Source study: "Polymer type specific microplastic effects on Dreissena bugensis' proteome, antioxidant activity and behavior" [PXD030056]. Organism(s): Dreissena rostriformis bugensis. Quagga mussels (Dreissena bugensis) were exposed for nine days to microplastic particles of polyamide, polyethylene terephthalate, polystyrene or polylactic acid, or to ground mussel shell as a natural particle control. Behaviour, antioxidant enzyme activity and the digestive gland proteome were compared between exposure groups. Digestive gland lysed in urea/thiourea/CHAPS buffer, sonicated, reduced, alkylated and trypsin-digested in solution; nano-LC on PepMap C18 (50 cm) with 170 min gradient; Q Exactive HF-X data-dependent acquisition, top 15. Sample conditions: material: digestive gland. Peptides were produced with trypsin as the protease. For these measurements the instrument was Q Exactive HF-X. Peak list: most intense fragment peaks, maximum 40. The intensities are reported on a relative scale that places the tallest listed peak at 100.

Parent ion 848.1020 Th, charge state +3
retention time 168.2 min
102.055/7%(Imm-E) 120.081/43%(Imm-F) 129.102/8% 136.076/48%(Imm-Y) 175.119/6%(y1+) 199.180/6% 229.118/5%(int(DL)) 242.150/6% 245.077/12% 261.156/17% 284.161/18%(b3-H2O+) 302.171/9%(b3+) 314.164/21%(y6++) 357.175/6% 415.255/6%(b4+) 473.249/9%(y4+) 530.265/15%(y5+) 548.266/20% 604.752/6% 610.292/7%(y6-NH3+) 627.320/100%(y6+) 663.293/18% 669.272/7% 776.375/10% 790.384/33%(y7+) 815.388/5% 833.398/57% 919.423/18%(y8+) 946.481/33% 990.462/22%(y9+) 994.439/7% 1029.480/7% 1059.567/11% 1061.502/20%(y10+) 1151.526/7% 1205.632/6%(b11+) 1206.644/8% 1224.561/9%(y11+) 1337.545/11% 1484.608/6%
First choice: STLINSLFLTDLYAAEYPGPSNR
Confidence: secure, 99%
Modified residues: none | Molecular formula: C115H176N28O37 | Theoretical neutral mass: 2541.2751 Da | Explained intensity: 60% | Bond coverage: 12 of 22 | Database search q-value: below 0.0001 | Measured neutral mass: 2541.284 Da | Order not shown by the fragments: S1-L3, N5-D11, P20-N22